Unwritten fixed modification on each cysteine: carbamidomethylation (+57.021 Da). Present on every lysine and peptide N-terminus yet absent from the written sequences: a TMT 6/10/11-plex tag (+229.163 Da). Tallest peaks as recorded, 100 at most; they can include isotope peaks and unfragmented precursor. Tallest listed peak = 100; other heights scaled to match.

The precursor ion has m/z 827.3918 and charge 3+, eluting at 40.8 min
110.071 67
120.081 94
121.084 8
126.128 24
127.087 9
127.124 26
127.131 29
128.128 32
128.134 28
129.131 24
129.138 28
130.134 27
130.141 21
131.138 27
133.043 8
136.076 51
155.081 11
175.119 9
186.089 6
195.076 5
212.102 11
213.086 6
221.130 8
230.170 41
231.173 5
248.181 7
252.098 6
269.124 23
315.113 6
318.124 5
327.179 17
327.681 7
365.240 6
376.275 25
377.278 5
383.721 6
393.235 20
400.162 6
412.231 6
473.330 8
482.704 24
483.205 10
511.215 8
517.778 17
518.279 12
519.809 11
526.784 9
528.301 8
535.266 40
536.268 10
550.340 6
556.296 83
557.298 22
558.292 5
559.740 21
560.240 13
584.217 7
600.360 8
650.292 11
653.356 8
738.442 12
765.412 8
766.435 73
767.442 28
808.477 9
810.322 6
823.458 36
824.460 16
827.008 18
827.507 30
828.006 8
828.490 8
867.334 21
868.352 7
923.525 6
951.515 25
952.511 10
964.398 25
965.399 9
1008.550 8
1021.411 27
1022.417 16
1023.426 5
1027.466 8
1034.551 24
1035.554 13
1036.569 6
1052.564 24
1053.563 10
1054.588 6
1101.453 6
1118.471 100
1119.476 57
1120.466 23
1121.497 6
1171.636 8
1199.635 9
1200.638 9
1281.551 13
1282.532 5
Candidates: {"YYPLGQTFYPGPGCDSLCR": "confident, 99%"}
PTMs: only the fixed ones
Calculated mass: 2479.1503 Da
Mass error: +1.3 ppm
Share of listed intensity explained: 77%
Backbone bonds with an ion: 16 of 18
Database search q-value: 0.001
Species: Homo sapiens
Measured neutral mass: 2479.154 Da
Residues whose order the peaks leave open: S16-C18
Interpreted peaks:
175.119	y1
535.266	y4
650.292	y5
810.322	y6
867.334	y7
964.398	y8
482.704	y8++
1021.411	y9
511.215	y9++
1118.471	y10
559.740	y10++
1281.551	y11
393.235	b1
556.296	b2
653.356	b3
766.435	b4
823.458	b5
951.515	b6
1052.564	b7
1199.635	b8
318.124	y2-NH3
1101.453	y10-NH3
1034.551	b7-H2O
365.240	a1
528.301	a2
738.442	a4
923.525	a6
1171.636	a8
127.087	internal PG-CO
155.081	internal PG
186.089	internal GQ
212.102	internal GPG
315.113	internal PGC
584.217	internal PGPGCD
120.081	F immonium
133.043	C(cam) immonium
136.076	Y immonium
230.170	intact tag
126.128	tag reporter
127.124	tag reporter
127.131	tag reporter
128.128	tag reporter
128.134	tag reporter
129.131	tag reporter
129.138	tag reporter
130.134	tag reporter
130.141	tag reporter
131.138	tag reporter
121.084	F immonium isotope
231.173	intact tag isotope
483.205	y8++ isotope
536.268	y4 isotope
557.298	b2 isotope
560.240	y10++ isotope
767.442	b4 isotope
824.460	b5 isotope
952.511	b6 isotope
965.399	y8 isotope
1022.417	y9 isotope
1023.426	y9 2nd isotope
1035.554	b7-H2O isotope
1053.563	b7 isotope
1119.476	y10 isotope
1200.638	b8 isotope

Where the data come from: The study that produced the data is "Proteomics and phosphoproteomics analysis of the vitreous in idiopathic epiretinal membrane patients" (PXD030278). The biological material was derived from Homo sapiens. Recorded for this sample: material: vitreous humor. For digestion, trypsin was used. Fragmentation by HCD; spectra measured on Orbitrap Exploris 480.